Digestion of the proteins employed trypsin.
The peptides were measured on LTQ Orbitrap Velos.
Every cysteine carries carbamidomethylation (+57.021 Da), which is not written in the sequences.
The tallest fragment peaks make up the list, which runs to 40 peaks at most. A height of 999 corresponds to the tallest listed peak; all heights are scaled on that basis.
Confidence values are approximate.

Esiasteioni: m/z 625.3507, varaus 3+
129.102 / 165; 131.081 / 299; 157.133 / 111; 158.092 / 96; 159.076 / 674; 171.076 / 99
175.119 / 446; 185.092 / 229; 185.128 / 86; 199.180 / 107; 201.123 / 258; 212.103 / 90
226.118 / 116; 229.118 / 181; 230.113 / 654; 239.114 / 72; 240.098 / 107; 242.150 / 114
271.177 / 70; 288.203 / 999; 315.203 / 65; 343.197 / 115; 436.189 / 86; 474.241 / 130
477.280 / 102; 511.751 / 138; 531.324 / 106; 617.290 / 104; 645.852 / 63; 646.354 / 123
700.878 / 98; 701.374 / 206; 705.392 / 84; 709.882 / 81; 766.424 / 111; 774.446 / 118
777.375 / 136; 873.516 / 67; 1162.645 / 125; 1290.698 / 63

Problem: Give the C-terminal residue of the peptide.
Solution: The residue is arginine (R).

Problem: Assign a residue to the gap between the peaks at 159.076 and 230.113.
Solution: The distance between the peaks is 71.037, which fits the residue mass of alanine (A), 71.037.

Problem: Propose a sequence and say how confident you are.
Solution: SAALIQQSTTVKDKDIR 0.99

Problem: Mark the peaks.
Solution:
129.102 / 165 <n/a>; 131.081 / 299 <a2>; 157.133 / 111 <int AL-CO>; 158.092 / 96 <y1-NH3>; 159.076 / 674 <b2>; 171.076 / 99 <n/a>
175.119 / 446 <y1>; 185.092 / 229 <n/a>; 185.128 / 86 <int AL>; 199.180 / 107 <n/a>; 201.123 / 258 <int TV>; 212.103 / 90 <b3-H2O>
226.118 / 116 <n/a>; 229.118 / 181 <int DI>; 230.113 / 654 <b3>; 239.114 / 72 <n/a>; 240.098 / 107 <n/a>; 242.150 / 114 <int IQ>
271.177 / 70 <y2-NH3>; 288.203 / 999 <y2>; 315.203 / 65 <a4>; 343.197 / 115 <b4>; 436.189 / 86 <n/a>; 474.241 / 130 <n/a>
477.280 / 102 <n/a>; 511.751 / 138 <n/a>; 531.324 / 106 <y4>; 617.290 / 104 <n/a>; 645.852 / 63 <y11++>; 646.354 / 123 <y5>
700.878 / 98 <y12-H2O++>; 701.374 / 206 <y12-NH3++>; 705.392 / 84 <n/a>; 709.882 / 81 <y12++>; 766.424 / 111 <y13++>; 774.446 / 118 <y6>
777.375 / 136 <n/a>; 873.516 / 67 <y7>; 1162.645 / 125 <y10>; 1290.698 / 63 <y11>

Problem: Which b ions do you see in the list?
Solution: b2, b3 and b4.

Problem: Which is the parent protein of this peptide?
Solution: Large ribosomal subunit protein uL6 (MGAL_10B005528, A0A8B6D5A0), residues 187 to 203.